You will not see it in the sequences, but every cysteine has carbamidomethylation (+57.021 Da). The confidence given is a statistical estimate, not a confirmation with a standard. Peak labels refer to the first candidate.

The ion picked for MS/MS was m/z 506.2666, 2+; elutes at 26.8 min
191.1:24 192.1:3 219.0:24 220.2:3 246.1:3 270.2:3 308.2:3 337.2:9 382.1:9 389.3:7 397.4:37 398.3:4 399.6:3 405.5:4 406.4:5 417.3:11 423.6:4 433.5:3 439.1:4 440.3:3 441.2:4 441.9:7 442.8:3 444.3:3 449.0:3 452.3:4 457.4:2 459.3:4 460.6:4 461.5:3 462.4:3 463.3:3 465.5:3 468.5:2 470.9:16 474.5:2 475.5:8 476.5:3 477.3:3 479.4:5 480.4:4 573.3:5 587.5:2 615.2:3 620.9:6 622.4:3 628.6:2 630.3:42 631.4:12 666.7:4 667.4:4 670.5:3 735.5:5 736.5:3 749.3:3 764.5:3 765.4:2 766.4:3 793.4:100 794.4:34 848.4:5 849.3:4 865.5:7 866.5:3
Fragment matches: 793.4: y7+, 630.3: y6+, 397.4: y7++, 794.4: y7+ isotope, 191.1: a2+, 219.0: b2+, 470.9: y8++, 631.4: y6+ isotope, 382.1: b3+, 865.5: b8+, 573.3: y5+, 848.4: b8-NH3+, 667.4: b6+, 459.3: y4+, 246.1: y2+, 766.4: b7+, 749.3: b7-NH3+, 866.5: b8+ isotope
Proposed peptide: AFYGNNVVK
Estimated probability: 99%
Chemical formula: C47H70N12O13 | Share of listed intensity explained: 65% | Termini: one end was not made by the enzyme

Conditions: Sample details: organism: Mus musculus gut microbiota; material: stool; treatment: 15N-labelled diet; mixture: labelled sample plus unlabelled day 0 reference. The digest was prepared with trypsin. Fragmentation was carried out by CID, with LTQ Orbitrap Elite as the instrument. MS2 resolution: low (0.5 m/z tolerance).